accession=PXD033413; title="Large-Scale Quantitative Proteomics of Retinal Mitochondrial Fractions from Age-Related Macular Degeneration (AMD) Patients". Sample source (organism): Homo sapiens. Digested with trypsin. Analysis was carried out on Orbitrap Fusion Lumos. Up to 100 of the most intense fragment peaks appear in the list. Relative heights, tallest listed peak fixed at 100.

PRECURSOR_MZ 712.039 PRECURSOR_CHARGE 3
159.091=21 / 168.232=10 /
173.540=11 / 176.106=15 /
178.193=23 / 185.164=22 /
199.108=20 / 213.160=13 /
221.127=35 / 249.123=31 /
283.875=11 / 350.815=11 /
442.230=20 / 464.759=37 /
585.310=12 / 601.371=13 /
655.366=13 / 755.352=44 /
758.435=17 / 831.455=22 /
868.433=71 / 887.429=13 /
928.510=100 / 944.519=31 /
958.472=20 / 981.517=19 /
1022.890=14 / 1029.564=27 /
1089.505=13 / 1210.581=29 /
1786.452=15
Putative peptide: FTPSPVDFTITPETLQNVK, probability 0.90
Modifications: none
Calculated mass: 2133.0994 Da
Intensity explained: 35%
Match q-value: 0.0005
From protein: Vacuolar protein sorting-associated protein 26C (VPS26C, O14972)
Residues: 150-168
Species: Homo sapiens
Measured neutral mass: 2133.095 Da
Order not shown by the fragments: F1-T2, P3-I10, E13-T14, L15-K19
Peak labels: 601.371 [y5], 831.455 [y7], 928.510 [y8], 464.759 [y8 2+], 1029.564 [y9], 249.123 [b2], 221.127 [a2]